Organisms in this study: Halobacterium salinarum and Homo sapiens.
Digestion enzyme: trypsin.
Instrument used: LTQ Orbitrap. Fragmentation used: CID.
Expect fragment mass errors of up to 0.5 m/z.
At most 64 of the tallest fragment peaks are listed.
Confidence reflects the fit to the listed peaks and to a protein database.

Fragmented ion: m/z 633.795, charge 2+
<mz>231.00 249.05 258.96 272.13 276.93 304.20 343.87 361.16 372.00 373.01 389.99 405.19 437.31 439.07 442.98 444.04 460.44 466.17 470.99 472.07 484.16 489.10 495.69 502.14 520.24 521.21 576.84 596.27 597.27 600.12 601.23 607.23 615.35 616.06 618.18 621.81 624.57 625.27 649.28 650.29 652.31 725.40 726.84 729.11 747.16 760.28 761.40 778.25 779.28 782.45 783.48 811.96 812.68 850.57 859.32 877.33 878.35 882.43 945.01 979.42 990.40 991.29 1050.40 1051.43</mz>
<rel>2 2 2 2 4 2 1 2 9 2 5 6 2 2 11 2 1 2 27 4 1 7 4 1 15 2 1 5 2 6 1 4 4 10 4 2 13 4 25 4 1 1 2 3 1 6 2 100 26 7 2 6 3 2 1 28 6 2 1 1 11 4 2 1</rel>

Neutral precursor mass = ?
The m/z less the proton mass (1.00728), all multiplied by 2, is 1265.575 Da.

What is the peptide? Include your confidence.
EFLVEEDTER (confidence 99%)

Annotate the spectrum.
- 249.05: a2
- 276.93: b2
- 372.00: b3-H2O
- 373.01: b3-H2O isotope
- 405.19: y3
- 470.99: b4-H2O
- 472.07: b4-H2O isotope
- 489.10: b4
- 495.69: y8^2
- 520.24: y4
- 521.21: y4 isotope
- 600.12: b5-H2O
- 601.23: b5-H2O isotope
- 618.18: b5
- 624.57: parent-H2O^2
- 649.28: y5
- 650.29: y5 isotope
- 760.28: y6-H2O
- 761.40: y6-H2O isotope
- 778.25: y6
- 779.28: y6 isotope
- 877.33: y7
- 878.35: y7 isotope
- 990.40: y8
- 991.29: y8 isotope

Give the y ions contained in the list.
y3, y4, y5, y6, y7 and y8.

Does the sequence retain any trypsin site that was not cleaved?
No.

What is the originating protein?
Biotin carboxylase (acc, Q9HPP8, Halobacterium salinarum), residues 276 to 285.